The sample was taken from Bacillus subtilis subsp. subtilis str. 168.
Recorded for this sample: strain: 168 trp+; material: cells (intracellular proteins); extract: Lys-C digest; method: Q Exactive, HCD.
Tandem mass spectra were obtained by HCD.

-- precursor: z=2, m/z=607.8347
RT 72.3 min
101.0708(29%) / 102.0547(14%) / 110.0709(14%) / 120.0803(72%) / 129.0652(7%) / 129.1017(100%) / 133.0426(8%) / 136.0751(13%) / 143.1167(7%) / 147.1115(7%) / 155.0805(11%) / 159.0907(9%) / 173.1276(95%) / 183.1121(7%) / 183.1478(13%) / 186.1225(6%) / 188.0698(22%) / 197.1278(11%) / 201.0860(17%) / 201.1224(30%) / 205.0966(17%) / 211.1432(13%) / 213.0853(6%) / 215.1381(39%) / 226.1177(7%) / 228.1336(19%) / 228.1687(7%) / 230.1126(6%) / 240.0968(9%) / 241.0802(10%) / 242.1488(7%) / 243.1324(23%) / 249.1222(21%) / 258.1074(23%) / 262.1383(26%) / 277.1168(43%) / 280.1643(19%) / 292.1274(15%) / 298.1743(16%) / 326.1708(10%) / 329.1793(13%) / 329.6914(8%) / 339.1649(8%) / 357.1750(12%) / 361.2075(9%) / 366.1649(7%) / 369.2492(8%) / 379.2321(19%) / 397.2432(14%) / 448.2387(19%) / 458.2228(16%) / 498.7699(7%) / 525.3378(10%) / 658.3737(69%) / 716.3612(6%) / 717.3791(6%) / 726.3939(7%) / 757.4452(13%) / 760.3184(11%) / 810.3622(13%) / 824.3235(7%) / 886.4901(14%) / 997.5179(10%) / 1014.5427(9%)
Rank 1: SLQEVPLSVKD (99%)
Chemical formula: C53H91N13O19
Theoretical neutral mass: 1213.6554 Da
Mass error: -0.5 ppm
Matched intensity: 42%
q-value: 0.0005
Specificity: one end was not made by the enzyme
Residues whose order the peaks leave open: S1-L2, P6-L7, K10-D11
Marked peaks: 262.1383 is y2+ +KD, 361.2075 is y3+ +V, 448.2387 is y4+ +S, 658.3737 is y6+ +PL, 329.6914 is y6++, 757.4452 is y7+ +V, 886.4901 is y8+ +E, 1014.5427 is y9+ +Q, 201.1224 is b2+ +SL, 329.1793 is b3+ +Q, 458.2228 is b4+ +E, 997.5179 is y9-NH3+, 498.7699 is y9-H2O++, 183.1121 is b2-H2O+, 173.1276 is a2+, 280.1643 is int. PLS-H2O, 298.1743 is int. PLS, 326.1708 is int. EVP, 339.1649 is int. QEV-H2O, 357.1750 is int. QEV, 397.2432 is int. VPLS, 525.3378 is int. PLSVK, 101.0708 is imm(Q), 102.0547 is imm(E)